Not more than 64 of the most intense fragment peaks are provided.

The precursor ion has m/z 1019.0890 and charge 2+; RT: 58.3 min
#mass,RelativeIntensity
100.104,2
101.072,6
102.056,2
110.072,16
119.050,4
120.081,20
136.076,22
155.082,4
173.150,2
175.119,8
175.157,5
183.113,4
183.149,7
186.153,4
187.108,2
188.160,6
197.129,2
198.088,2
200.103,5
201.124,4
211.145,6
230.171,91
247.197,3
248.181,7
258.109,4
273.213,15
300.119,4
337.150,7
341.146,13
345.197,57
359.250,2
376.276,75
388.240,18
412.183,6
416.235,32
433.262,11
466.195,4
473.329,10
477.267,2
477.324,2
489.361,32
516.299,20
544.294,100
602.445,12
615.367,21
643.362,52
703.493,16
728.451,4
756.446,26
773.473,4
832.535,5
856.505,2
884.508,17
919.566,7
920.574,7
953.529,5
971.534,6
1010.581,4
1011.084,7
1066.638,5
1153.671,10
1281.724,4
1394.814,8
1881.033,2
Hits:
  [+229.1629]-DAQVLQSFSETLLK[+229.1629] - firm, 99%
Modified residues: a TMT 6/10/11-plex tag on the N-terminus and a TMT 6/10/11-plex tag on K14; Species: Mus musculus
Explained peaks: 376.276 -> y1; 489.361 -> y2; 602.445 -> y3; 703.493 -> y4; 832.535 -> y5; 919.566 -> y6; 1066.638 -> y7; 1153.671 -> y8; 1281.724 -> y9; 1394.814 -> y10; 345.197 -> b1; 416.235 -> b2; 544.294 -> b3; 643.362 -> b4; 756.446 -> b5; 884.508 -> b6; 971.534 -> b7; 359.250 -> y1-NH3; 953.529 -> b7-H2O; 388.240 -> a2; 516.299 -> a3; 615.367 -> a4; 728.451 -> a5; 856.505 -> a6; 1010.581 -> parent-NH3²⁺; 200.103 -> internal-AQ; 101.072 -> imm. Q; 102.056 -> imm. E; 120.081 -> imm. F; 230.171 -> intact tag; 920.574 -> y6 13C; 1011.084 -> parent-NH3²⁺ 13C

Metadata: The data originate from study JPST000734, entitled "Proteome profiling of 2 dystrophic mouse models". The sample under study is from Mus musculus. The proteins had been digested by trypsin. Spectra from Q Exactive, fragmentation method HCD.